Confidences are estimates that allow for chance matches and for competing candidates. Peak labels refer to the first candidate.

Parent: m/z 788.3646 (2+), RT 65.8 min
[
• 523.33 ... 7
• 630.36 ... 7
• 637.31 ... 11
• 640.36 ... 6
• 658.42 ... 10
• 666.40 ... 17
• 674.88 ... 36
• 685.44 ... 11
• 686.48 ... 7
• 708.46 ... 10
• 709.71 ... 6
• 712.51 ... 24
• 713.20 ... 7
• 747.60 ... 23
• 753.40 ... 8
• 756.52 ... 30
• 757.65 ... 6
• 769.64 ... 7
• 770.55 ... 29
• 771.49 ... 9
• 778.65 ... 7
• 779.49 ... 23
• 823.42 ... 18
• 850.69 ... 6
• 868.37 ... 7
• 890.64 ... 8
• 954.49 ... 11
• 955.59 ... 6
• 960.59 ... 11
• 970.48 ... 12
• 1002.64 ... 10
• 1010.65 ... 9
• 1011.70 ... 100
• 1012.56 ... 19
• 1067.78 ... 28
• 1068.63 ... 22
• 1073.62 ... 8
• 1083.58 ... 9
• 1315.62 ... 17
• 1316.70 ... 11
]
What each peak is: {"y4": 523.33, "y5 +N": 637.31, "y6 +A": 708.46, "y7 +D": 823.42, "y8 +M": 954.49, "y11 +TM(ox)L": 1315.62, "y11(2+)": 658.42, "b6": 753.40, "b7 +D": 868.37, "prec-H2O(2+)": 779.49, "y8 iso1": 955.59, "y11 iso1": 1316.70}
Best hit: LM(ox)TM(ox)LMDANFTQK [low, 55%] or LM(ox)TMLM(ox)DANFTQK [very low, 30%] or LMTM(ox)LM(ox)DANFTQK [very low, 15%]
Too few site-determining ions to place the modification firmly.
Protein match: PTS system, fructose-specific IIC component (SAMN02745229_00588, A0A1M5TQ28) | Position in protein: 120-132

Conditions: Recorded for this sample: medium: YCFA medium. Cleaved with trypsin. Peptides were fragmented with CID. Low-resolution MS/MS; allow 0.5 m/z on fragment masses.